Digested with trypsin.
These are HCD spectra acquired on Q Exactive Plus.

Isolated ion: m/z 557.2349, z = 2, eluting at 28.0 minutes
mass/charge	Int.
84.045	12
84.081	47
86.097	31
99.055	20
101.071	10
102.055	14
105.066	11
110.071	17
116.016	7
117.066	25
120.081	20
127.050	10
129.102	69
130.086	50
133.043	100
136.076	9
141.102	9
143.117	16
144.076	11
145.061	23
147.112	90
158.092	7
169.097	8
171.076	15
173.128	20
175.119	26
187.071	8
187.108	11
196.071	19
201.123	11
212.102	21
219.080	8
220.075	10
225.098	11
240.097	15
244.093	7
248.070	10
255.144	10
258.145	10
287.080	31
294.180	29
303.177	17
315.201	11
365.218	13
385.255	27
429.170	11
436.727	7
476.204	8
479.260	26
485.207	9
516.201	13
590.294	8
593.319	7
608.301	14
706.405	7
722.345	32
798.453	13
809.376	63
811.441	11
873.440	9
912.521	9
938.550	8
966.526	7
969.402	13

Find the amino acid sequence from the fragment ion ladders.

The precursor is at m/z 557.2349, its charge is 2+, and its neutral mass is 1112.455 Da.

Take water plus a proton (19.018) as the start and read the y series from the C-terminus:
y1 147.112: +128.094 = K
y2 294.180: +147.068 = F
y3 365.218: +71.038 = A
y4 479.260: +114.042 = N
y5 608.301: +129.041 = E
y6 722.345: +114.044 = N
y7 809.376: +87.031 = S
y8 969.402: +160.026 = C(+57.02)
From the end of the y ladder to the whole peptide (MH+): 144.06 = a gap that may be G + S (this step gives no order)

Putting the steps together: <gap 144.06>C(+57.02)SNENAFK. This is not a full sequence.

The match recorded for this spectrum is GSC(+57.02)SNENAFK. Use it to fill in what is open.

144.06 = GS (calculated 144.053)
Total: 1112.456 Da calculated, 1112.455 Da from the precursor.

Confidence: 99%
Annotated peaks: 133.043 -> immonium C(cam) | 147.112 -> y1 | 129.102 -> y1-18 | 809.376 -> y7 | 130.086 -> y1-17 | 84.081 -> immonium K-17 | 722.345 -> y6 | 287.080 -> b3-18 | 294.180 -> y2 | 479.260 -> y4 | 117.066 -> a2 | 145.061 -> b2 | 120.081 -> immonium F | 608.301 -> y5 | 102.055 -> immonium E | 365.218 -> y3 | 969.402 -> y8 | 84.045 -> immonium E-18 | 429.170 -> int(NENA) | 127.050 -> b2-18 | 485.207 -> y8^2 | 590.294 -> y5-18 | 476.204 -> y8-18^2